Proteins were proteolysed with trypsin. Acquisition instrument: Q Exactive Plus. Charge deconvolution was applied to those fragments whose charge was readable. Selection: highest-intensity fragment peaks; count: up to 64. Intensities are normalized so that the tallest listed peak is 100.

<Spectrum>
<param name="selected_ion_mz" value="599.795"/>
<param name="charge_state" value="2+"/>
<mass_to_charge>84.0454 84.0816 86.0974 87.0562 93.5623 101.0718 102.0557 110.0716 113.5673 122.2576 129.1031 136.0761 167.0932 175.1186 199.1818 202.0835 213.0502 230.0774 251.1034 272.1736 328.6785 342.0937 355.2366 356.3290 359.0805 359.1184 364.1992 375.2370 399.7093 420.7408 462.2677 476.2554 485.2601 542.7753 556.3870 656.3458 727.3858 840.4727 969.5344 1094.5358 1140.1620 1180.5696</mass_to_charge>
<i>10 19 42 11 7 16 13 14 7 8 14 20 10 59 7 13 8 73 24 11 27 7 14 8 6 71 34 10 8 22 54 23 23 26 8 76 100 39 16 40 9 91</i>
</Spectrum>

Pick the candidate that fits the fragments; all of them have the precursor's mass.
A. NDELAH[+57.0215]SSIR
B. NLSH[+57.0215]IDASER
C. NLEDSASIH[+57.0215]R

NDELAH[+57.0215]SSIR, listed as A.

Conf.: 0.90
Ions assigned: 84.0454 [E-H2O immonium]; 86.0974 [L/I immonium]; 87.0562 [a1]; 102.0557 [E immonium]; 110.0716 [H immonium]; 175.1186 [y1]; 202.0835 [a2]; 213.0502 [b2-NH3]; 230.0774 [b2]; 328.6785 [y5^2+]; 342.0937 [b3-NH3]; 359.1184 [b3]; 364.1992 [y6^2+]; 375.2370 [y3]; 420.7408 [y7^2+]; 462.2677 [y4]; 476.2554 [y8-H2O^2+]; 485.2601 [y8^2+]; 542.7753 [y9^2+]; 656.3458 [y5]; 727.3858 [y6]; 840.4727 [y7]